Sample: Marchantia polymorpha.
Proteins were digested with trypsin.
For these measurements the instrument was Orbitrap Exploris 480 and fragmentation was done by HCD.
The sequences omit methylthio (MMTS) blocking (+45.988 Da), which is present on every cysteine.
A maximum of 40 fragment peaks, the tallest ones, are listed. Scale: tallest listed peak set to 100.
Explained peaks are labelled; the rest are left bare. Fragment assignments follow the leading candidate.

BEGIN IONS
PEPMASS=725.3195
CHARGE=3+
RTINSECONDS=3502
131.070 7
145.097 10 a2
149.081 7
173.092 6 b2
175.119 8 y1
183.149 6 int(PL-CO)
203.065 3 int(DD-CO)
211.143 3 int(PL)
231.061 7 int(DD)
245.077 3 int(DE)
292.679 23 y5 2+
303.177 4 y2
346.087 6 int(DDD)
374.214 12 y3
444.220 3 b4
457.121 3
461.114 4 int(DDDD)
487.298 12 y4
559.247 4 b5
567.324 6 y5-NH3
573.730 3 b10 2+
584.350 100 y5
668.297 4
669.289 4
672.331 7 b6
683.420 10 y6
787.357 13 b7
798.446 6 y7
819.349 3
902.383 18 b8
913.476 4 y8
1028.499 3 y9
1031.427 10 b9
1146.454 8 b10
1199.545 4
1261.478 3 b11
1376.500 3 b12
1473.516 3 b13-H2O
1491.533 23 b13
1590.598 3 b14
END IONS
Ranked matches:
1. TADRDLDDEDDDDVPLAQR, firm
Modified residues: none
Intensity explained: 91%
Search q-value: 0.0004
Protein match: DNA topoisomerase I (AXG93_1247s1150, A0A176WPS1)
Taxon: Marchantia polymorpha
Precursor neutral mass: 2172.937 Da
Termini: one end was not made by the enzyme
Stretches of unproven order: T1-A2, D3-R4